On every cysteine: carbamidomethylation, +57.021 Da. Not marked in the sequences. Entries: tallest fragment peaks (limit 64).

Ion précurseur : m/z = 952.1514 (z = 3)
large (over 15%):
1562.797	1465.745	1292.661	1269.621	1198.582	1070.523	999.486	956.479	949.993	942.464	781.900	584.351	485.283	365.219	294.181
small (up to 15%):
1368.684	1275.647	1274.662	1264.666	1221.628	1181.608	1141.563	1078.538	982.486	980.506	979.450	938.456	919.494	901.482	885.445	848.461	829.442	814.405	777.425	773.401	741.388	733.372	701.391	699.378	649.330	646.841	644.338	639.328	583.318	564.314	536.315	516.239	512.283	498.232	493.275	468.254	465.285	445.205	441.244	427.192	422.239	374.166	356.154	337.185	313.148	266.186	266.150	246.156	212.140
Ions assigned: [(246.16, "y2"), (266.15, "PPA internal"), (294.18, "PPV internal"), (313.15, "PSQ internal"), (337.19, "PPAA internal"), (356.15, "b5-H2O"), (365.22, "APPV internal"), (374.17, "b5"), (422.24, "PPVAG internal"), (427.19, "b6-H2O"), (441.24, "KPSQ internal"), (445.21, "b6"), (468.25, "y5-NH3"), (485.28, "y5"), (493.28, "PPVAGA internal"), (498.23, "b7-H2O"), (516.24, "b7"), (584.35, "y6"), (644.34, "b8"), (646.84, "b15^2"), (699.38, "y7"), (733.37, "y17^2"), (741.39, "b9"), (781.90, "y18^2"), (814.41, "y8"), (885.45, "y9"), (942.46, "y10"), (949.99, "y22^2"), (956.48, "b11"), (999.49, "y11"), (1070.52, "y12"), (1078.54, "b26^2"), (1141.56, "y13"), (1198.58, "y14"), (1221.63, "b14"), (1264.67, "a15"), (1269.62, "y15"), (1274.66, "b15-H2O"), (1292.66, "b15"), (1368.68, "y16"), (1465.75, "y17"), (1562.80, "y18")]
Leading candidate: SGASAAAKPSQPPAAPPVAGAAGGADDVPAAAR
Chance of being right: 99%
Runners-up: none found
PTMs: none
Formula: C121H196N38O42
Protein: Membrane protein insertase YidC (FRAAL6881, Q0RAN7)
Position in protein: 359-391
Order not fixed by the main ion series: S1-A5, S10-Q11, P12-A14, P29-A31, A32-R33

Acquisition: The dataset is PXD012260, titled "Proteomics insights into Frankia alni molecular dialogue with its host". The sample was prepared from Frankia alni ACN14a. Sample details: strain: ACN14a. Digestion: trypsin. Instrument: Q Exactive.